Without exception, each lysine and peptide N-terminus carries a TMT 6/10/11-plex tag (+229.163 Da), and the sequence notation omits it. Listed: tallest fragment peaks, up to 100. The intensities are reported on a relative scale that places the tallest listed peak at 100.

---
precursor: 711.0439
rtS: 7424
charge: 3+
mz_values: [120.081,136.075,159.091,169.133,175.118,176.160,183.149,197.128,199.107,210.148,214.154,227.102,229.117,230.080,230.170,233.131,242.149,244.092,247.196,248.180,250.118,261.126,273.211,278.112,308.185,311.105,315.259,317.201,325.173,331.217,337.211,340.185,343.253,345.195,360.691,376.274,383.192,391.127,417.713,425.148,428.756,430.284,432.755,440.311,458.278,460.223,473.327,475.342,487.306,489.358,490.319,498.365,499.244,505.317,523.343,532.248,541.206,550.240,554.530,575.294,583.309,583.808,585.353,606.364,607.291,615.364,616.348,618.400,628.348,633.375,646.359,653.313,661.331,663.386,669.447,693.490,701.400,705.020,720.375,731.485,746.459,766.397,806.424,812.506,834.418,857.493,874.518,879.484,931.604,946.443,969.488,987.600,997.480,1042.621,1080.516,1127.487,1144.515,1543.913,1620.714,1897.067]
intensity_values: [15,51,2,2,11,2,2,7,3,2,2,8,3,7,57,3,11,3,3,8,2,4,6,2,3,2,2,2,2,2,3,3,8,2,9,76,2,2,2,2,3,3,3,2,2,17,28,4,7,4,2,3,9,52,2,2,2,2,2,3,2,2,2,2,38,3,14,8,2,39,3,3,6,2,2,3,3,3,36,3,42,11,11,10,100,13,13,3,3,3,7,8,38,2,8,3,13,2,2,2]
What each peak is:
376.27: y1
505.32: y2
633.38: y3
746.46: y4
874.52: y5
987.60: y6
345.20: b1
460.22: b2
607.29: b3
720.38: b4
834.42: b5
997.48: b6
1144.52: b7
487.31: y2-H2O
615.36: y3-H2O
616.35: y3-NH3
308.19: y3-H2O²⁺
857.49: y5-NH3
428.76: y5-H2O²⁺
1080.52: b7-CH4SO
1127.49: b7-NH3
317.20: a1
806.42: a5
969.49: a6
214.15: int LQ-CO
233.13: int M(+15.99)L-CO
242.15: int LQ
250.12: int NY-CO
261.13: int M(+15.99)L
278.11: int NY
311.11: int YM(+15.99)
425.15: int NYM(+15.99)
120.08: Imm-F
136.08: Imm-Y
230.17: cleaved tag
Matches:
- DDFLNYM(+15.99)LQLQEK (confidence 99%)
Mods: oxidation on M7; Theoretical neutral mass: 2130.1073 Da; Error: +1.2 ppm; Share of listed intensity explained: 73%; Measured neutral mass: 2130.110 Da; Stretches of unproven order: none

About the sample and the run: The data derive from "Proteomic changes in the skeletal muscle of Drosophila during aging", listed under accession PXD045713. organism=Drosophila melanogaster. Sample conditions: run type: fraction series; strain: w1118; material: thorax (skeletal muscle), male; mixed conditions: age 1 week and 8 weeks; fraction: 1. Peptides were produced with trypsin as the protease. The fragmentation method was HCD, and the measurements were made on Orbitrap Fusion.